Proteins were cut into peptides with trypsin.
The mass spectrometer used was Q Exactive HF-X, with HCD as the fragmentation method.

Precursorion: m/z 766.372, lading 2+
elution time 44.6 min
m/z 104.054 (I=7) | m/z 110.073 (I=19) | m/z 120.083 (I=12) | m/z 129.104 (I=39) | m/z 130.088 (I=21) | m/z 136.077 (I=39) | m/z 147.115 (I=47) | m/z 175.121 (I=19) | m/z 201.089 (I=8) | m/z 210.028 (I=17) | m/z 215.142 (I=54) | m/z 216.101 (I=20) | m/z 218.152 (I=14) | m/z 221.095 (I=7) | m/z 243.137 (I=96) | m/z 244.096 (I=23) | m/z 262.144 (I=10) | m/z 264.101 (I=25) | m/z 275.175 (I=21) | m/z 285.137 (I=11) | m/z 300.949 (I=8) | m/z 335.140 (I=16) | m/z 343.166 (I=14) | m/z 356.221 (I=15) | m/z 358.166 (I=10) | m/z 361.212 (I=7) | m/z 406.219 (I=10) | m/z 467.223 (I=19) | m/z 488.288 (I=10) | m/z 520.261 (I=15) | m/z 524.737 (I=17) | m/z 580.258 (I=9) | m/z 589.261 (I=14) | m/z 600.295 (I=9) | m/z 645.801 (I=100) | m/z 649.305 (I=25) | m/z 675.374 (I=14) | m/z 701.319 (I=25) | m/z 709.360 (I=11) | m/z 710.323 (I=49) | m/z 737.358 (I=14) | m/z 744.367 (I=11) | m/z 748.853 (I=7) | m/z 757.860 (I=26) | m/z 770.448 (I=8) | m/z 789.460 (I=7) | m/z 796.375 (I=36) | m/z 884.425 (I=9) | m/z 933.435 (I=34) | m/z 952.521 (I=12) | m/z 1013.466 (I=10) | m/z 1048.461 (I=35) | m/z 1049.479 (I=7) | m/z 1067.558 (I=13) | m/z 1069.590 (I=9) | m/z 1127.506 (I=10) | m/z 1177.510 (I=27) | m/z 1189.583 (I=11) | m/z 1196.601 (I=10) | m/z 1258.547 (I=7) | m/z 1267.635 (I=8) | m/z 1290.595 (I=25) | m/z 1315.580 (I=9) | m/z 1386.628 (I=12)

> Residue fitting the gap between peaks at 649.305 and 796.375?
Spacing 147.070 -> phenylalanine (F), residue mass 147.068.

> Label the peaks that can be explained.
y1 +K: 147.12
y2 +A: 218.15
y3 +G: 275.18
y4 +M: 406.22
y5 +N: 520.26
y6 +E: 649.31
y7 +F: 796.38
y8 +H: 933.44
y8 2+: 467.22
b2 +IE: 243.14
b3 +L: 356.22
y1-H2O: 129.10
y1-NH3: 130.09
y10-NH3 2+: 580.26
y12-NH3 2+: 701.32
a2: 215.14
precursor-NH3 2+: 757.86
Imm-M: 104.05
Imm-H: 110.07
Imm-F: 120.08

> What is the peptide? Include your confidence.
IELENHFENMGAK [0.99]

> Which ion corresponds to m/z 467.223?
m/z 467.223 is y8 2+: the last 8 residues (HFENMGAK), charge 2+.

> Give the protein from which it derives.
Chaperonin GroEL (groL, A0A5F0MH59, Carnobacterium divergens), residues 59 to 71.